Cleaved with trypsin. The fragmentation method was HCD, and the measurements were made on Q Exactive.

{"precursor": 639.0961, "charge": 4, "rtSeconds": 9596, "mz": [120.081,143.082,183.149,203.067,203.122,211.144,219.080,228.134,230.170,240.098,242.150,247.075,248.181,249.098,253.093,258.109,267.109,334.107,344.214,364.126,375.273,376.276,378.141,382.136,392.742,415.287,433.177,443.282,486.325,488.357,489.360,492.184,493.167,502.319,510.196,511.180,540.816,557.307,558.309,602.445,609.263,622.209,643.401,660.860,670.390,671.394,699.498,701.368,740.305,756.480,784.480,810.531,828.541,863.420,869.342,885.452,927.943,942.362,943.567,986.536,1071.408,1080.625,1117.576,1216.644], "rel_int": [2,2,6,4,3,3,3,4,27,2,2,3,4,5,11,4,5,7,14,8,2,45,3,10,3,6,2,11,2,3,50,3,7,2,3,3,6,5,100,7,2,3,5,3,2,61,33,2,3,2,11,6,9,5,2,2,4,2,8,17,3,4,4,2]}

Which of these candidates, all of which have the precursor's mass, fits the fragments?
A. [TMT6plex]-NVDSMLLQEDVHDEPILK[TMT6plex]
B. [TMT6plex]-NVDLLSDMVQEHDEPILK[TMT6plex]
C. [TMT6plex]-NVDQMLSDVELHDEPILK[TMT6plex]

Answer: B
b and y ions with a match: 13 for A, 19 for B and 13 for C.

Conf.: very high, 99%
Identified fragments: b3 (558.309), b4 (671.394), y2 (489.360), y1 (376.276), y4 (699.498), cleaved tag (230.170), b7 (986.536), b1 (344.214), b2 (443.282), b5 (784.480), internal HD (253.093), internal EHD (382.136), y5 (828.541), internal EHD-H2O (364.126), y6 (943.567), internal SDM (334.107), y3 (602.445), internal PI-CO (183.149), y7²⁺ (540.816), a2 (415.287), y5-H2O (810.531), a4 (643.401), b13²⁺ (863.420), internal EH-H2O (249.098), internal EH (267.109), b14²⁺ (927.943), b8 (1117.576), y7 (1080.625), internal QE (258.109), internal VQ (228.134), internal SD (203.067), y9-NH3²⁺ (660.860), internal DM-CO (219.080), internal EHDE (511.180), internal QEHD (510.196), internal PI (211.144), internal DM (247.075), y13²⁺ (885.452), internal QE-H2O (240.098), b9 (1216.644), internal SDMV (433.177), a5 (756.480)